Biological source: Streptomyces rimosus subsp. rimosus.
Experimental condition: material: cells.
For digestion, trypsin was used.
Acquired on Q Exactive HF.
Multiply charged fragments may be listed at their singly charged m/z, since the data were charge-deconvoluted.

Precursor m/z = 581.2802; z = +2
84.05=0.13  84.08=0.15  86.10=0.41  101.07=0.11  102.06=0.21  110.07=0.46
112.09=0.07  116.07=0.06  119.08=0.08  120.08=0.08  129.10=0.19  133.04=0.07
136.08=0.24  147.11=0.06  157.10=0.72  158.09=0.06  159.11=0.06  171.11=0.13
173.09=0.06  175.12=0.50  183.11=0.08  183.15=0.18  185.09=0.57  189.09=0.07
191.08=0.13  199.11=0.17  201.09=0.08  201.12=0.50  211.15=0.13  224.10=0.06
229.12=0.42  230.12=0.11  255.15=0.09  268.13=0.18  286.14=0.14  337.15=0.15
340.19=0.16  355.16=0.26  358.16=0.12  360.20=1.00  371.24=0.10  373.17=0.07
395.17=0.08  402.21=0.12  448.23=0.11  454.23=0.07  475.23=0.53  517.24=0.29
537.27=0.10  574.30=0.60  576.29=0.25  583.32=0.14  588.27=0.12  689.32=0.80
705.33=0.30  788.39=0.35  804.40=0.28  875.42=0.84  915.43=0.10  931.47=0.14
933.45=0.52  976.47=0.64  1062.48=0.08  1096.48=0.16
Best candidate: VEEVEQSWR - almost certain
PTMs: none
Error: -0.3 ppm
Matched intensity: 25%
Cleavages seen: 7 of 8
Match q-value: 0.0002
From protein: Glucose-6-phosphate 1-dehydrogenase (zwf, A0ABY3ZA83)
Position in protein: 457-465
Observed mass: 1160.546 Da
Order not shown by the fragments: S7-W8
Peak identities: 933.45 is y7, 175.12 is y1, 201.12 is a2, 229.12 is b2, 705.33 is y5, 804.40 is y6, 576.29 is y4, 102.06 is imm. E, 84.05 is imm. E-H2O, 358.16 is b3, 101.07 is imm. Q, 448.23 is y3, 915.43 is y7-H2O, 1062.48 is y8, 112.09 is imm. R-NH3, 158.09 is y1-NH3